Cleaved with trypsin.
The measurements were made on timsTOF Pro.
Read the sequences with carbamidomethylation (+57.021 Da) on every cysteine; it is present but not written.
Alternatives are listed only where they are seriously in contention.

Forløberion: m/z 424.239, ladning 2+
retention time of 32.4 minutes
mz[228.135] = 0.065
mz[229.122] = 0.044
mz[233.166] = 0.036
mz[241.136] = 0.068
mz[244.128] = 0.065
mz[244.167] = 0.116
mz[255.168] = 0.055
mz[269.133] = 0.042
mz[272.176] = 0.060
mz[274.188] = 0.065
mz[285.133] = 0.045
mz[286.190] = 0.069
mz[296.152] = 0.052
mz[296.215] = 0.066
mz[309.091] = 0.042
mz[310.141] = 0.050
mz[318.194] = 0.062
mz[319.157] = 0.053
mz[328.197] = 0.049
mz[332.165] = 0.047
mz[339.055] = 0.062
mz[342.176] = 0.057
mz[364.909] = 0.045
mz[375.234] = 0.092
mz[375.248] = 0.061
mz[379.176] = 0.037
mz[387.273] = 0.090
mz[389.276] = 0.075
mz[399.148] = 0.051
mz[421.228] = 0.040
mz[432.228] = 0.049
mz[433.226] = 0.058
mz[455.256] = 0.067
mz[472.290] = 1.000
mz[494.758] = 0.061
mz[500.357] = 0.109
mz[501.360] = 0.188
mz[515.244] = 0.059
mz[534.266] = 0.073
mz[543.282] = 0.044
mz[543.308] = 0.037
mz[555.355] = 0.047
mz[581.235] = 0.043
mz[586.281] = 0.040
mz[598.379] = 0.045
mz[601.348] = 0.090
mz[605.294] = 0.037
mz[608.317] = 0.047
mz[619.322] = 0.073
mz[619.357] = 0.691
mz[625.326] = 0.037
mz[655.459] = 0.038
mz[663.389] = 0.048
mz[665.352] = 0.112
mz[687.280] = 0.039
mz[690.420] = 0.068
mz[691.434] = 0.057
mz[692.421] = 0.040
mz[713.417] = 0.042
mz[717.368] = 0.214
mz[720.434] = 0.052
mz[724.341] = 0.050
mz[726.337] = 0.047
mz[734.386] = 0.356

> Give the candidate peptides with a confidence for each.
#1 IDFPISR | very likely, 95%

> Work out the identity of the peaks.
472.290 -> y4; 619.357 -> y5; 734.386 -> y6; 717.368 -> y6-NH3; 375.234 -> y3; 601.348 -> y5-H2O; 455.256 -> y4-NH3; 228.135 -> y4-NH3²⁺; 229.122 -> b2

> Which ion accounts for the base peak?
At m/z 472.290: y4, corresponding to the last 4 residues (PISR), charge 1+.

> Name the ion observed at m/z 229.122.
m/z 229.122 is assigned as b2, that is, the first 2 residues (ID), charge 1+.

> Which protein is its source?
Transcriptional regulator, Crp/Fnr family (BruAb2_0917, Q576Y1), residues 175 to 181.

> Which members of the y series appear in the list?
y3, y4, y5 and y6.